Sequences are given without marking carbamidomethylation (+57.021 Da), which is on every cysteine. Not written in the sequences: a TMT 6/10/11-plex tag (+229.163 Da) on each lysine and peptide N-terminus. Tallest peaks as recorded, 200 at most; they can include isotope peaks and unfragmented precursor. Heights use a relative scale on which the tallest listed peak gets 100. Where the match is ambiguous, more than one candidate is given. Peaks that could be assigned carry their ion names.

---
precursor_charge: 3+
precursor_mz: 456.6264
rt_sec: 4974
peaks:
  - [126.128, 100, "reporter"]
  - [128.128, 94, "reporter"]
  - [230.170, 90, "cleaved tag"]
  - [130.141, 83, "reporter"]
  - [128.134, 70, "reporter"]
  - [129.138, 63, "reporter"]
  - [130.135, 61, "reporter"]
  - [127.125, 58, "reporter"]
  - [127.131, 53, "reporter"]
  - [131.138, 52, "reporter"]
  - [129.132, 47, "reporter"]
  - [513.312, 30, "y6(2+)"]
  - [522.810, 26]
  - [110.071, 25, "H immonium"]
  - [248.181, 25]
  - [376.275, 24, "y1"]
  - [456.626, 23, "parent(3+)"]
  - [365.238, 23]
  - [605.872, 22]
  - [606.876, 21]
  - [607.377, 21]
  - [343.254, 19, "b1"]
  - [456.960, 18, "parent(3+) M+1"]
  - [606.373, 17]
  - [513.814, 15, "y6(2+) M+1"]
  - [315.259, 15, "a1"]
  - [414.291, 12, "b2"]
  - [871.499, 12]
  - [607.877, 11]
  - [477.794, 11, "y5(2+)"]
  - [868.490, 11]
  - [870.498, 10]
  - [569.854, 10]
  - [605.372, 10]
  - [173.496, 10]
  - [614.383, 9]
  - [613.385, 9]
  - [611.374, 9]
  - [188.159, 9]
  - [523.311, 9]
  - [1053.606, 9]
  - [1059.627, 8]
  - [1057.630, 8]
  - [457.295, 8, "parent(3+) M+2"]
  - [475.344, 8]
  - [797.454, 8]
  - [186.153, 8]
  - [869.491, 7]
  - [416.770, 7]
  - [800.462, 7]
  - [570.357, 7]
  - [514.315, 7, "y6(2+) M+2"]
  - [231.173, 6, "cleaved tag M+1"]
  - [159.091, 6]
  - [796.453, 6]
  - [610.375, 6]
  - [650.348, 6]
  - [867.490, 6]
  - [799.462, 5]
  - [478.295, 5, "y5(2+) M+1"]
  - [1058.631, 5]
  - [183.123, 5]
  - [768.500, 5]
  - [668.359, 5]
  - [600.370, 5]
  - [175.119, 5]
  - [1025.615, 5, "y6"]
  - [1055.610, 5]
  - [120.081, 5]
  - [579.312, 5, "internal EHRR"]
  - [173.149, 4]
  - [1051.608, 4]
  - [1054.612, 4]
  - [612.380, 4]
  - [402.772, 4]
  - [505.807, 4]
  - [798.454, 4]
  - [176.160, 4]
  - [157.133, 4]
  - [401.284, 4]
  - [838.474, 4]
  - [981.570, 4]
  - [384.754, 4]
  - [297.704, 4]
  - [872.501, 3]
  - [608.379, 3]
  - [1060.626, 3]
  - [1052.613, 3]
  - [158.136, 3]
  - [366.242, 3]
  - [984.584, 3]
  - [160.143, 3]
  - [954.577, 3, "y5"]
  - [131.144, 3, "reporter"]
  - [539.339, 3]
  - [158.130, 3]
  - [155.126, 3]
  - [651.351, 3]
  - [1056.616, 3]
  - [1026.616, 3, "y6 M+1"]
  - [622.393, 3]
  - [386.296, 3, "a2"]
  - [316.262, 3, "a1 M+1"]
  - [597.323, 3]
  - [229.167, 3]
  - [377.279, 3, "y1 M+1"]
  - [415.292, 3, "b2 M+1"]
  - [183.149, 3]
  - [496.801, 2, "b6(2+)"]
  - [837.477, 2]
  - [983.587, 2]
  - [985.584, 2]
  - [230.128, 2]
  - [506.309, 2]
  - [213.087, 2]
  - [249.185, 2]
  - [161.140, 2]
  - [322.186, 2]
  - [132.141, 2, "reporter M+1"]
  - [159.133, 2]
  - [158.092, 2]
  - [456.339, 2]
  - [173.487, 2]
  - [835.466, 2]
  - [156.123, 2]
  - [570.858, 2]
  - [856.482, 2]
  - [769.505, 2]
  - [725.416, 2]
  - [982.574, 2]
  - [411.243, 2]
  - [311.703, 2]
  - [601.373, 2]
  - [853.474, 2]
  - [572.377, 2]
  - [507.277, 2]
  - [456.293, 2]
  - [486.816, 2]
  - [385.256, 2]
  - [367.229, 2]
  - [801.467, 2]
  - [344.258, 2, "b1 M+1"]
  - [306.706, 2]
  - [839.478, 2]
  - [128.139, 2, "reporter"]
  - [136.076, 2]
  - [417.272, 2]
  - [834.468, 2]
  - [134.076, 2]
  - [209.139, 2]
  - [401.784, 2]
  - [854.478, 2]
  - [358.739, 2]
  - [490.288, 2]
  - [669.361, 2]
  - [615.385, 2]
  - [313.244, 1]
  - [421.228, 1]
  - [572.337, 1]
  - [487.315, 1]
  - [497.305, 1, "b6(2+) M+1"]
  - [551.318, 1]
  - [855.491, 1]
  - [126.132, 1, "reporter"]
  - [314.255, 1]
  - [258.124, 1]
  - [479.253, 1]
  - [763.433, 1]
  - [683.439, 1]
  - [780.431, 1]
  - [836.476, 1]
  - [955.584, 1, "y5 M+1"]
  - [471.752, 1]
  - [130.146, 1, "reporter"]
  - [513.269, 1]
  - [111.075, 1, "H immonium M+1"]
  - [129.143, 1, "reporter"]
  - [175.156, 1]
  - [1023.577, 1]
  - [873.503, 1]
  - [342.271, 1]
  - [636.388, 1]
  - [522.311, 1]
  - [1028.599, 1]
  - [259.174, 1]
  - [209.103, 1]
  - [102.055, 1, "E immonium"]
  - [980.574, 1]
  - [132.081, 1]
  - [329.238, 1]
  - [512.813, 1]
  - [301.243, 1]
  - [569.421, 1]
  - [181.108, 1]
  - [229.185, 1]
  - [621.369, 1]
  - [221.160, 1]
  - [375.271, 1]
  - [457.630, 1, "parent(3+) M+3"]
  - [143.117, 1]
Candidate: IAEHRRK
Confidence: 60%
Next best: something else (40%)

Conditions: In terms of species, the sample is from Sus scrofa domesticus. Conditions of this sample: strain: Large White; material: myocardial tissue. Digest: trypsin. The fragmentation method was HCD, and the measurements were made on Orbitrap Fusion.